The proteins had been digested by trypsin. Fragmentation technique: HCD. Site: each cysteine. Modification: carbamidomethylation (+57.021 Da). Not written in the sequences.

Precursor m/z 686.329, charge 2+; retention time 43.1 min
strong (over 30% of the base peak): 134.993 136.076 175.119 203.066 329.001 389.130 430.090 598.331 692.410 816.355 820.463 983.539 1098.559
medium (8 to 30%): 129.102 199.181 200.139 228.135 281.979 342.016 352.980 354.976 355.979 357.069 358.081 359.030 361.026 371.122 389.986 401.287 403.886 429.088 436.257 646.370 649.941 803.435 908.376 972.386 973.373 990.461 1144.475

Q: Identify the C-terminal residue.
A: Arginine (R)

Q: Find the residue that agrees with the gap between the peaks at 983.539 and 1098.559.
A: That is a gap of 115.020, so it matches aspartate (D) (residue mass 115.027).

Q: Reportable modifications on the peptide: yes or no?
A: Yes, the peptide carries deamidation on N2.

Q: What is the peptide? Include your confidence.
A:
* SN(deam)ADYQYQLLR 99%

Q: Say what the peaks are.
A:
- 136.076: immonium Y
- 175.119: y1
- 203.066: b2
- 371.122: b4-H2O
- 389.130: b4
- 401.287: y3
- 692.410: y5
- 803.435: y6-NH3
- 820.463: y6
- 983.539: y7
- 1098.559: y8

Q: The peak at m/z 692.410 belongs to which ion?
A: Peak at m/z 692.410, assigned y5: the last 5 residues (YQLLR), charge 1+.